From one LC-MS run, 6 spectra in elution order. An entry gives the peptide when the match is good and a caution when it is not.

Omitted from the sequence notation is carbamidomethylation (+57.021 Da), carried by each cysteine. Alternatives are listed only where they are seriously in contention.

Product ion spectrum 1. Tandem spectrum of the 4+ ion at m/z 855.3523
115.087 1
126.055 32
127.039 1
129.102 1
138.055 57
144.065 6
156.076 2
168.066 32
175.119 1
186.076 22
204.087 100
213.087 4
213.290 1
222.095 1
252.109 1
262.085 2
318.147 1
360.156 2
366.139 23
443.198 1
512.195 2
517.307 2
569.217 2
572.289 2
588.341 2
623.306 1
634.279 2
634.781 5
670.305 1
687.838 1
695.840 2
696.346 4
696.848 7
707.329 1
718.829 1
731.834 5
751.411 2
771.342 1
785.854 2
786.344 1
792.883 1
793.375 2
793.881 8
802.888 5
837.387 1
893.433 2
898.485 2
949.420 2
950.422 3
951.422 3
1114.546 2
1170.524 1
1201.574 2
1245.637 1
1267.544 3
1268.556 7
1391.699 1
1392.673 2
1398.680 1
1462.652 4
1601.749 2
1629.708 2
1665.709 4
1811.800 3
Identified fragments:
HexNAc fragment	138.055
HexNAc fragment	144.065
HexNAc-2H2O	168.066
y1	175.119
HexNAc-H2O	186.076
HexNAc	204.087
b2	262.085
HexHexNAc	366.139
HexHexNAcFuc	512.195
y4	517.307
y5	588.341
Y0²⁺	731.834
y6	751.411
y7	898.485
y9	1114.546
y10	1201.574
Y0	1462.652
Y1+Fuc	1811.800
Suggested sequence: NM[+15.9949]SSEFYATQLR plus an N-glycan near 1956 Da; its composition is open
Assignment confidence: very likely, 90%
Other possibilities: n/a

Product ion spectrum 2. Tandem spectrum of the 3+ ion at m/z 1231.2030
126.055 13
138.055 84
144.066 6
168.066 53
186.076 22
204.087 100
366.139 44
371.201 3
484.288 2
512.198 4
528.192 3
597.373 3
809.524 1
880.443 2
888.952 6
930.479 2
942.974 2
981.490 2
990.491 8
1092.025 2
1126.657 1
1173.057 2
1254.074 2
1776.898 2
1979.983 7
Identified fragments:
HexNAc fragment	138.055
HexNAc fragment	144.066
HexNAc-2H2O	168.066
HexNAc-H2O	186.076
HexNAc	204.087
HexHexNAc	366.139
y3	371.201
y4	484.288
HexHexNAcFuc	512.198
Hex2HexNAc	528.192
y5	597.373
y7	809.524
Y0²⁺	888.952
Y1²⁺	990.491
Y2²⁺	1092.025
y10	1126.657
Y3²⁺	1173.057
Y4²⁺	1254.074
Y0	1776.898
Y1	1979.983
Suggested sequence: FTCNQTTDVIIIHSK, glycosylated (about 1915 Da of glycan, composition uncertain)
Assignment confidence: very likely, 90%
Other possibilities: n/a

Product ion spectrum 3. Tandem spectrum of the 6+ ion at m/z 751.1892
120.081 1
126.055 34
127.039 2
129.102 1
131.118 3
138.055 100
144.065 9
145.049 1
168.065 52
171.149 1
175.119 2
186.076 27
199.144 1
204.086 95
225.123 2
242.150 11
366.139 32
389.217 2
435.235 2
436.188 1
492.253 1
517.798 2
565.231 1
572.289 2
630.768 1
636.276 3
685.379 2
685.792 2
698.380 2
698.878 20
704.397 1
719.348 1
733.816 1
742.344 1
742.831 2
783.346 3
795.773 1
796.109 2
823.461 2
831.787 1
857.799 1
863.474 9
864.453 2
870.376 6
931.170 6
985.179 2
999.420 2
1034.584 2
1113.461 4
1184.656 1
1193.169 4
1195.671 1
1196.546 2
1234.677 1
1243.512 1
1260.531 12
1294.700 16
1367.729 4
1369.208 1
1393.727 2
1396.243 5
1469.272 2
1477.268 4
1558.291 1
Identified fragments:
imm F	120.081
HexNAc fragment	138.055
HexNAc fragment	144.065
HexNAc-2H2O	168.065
a2	171.149
y1	175.119
HexNAc-H2O	186.076
b2	199.144
HexNAc	204.086
HexHexNAc	366.139
y3	435.235
y8²⁺	517.798
y4	572.289
y5	685.379
Y0³⁺	795.773
Y0³⁺ 13C	796.109
Y1³⁺	863.474
Y2³⁺	931.170
Y3³⁺	985.179
y8	1034.584
Y0²⁺	1193.169
Y1²⁺	1294.700
y11	1393.727
Y2²⁺	1396.243
Y3²⁺	1477.268
Y4²⁺	1558.291
Suggested sequence: VVLVNTTHKPFDIHVLHPYR with an N-glycan of about 2117 Da, composition not settled
Assignment confidence: very likely, 90%
Other possibilities: n/a

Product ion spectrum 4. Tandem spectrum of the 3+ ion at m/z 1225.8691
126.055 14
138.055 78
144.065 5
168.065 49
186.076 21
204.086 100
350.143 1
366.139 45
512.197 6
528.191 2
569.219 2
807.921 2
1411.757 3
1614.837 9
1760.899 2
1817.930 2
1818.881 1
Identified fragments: none
Suggested sequence: no confident match

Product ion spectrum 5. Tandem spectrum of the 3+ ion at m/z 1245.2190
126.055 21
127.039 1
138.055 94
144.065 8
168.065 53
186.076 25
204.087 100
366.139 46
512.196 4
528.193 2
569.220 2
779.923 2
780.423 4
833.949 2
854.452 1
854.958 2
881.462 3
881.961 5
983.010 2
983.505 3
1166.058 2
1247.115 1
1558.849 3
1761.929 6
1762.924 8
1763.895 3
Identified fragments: none
Suggested sequence: unidentified

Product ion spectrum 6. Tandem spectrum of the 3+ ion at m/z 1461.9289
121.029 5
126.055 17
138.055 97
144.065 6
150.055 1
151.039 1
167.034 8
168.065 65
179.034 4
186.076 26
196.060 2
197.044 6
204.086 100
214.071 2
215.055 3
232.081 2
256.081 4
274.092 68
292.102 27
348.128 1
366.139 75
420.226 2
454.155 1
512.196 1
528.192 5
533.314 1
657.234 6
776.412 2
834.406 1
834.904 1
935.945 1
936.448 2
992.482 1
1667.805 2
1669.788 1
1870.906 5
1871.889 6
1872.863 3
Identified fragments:
HexNAc fragment	138.055
HexNAc fragment	144.065
HexNAc-2H2O	168.065
HexNAc-H2O	186.076
HexNAc	204.086
NeuAc-H2O	274.092
NeuAc	292.102
HexHexNAc	366.139
y3	420.226
HexHexNAcFuc	512.196
Hex2HexNAc	528.192
y4	533.314
HexHexNAcNeuAc	657.234
y6	776.412
Y0²⁺	834.406
Y0²⁺ 13C	834.904
Y1²⁺	935.945
Y1²⁺ 13C	936.448
y8	992.482
Y0	1667.805
Y1	1870.906
Suggested sequence: FSLVN[+2715.9626]DSEGWLCIK
Assignment confidence: very likely, 90%
Other possibilities: n/a
Error: -0.0 ppm
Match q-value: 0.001
Taxon: Mus musculus
Residues whose order the peaks leave open: F1-D6, S7-E8, G9-W10, C12-K14

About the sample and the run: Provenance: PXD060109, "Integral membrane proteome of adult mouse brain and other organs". The origin of the sample is Mus musculus. Experimental condition: genotype: wild type; material: kidney; extract: integral membrane fraction (carbonate-extracted); time: adult. Enzymatic digestion was performed using trypsin.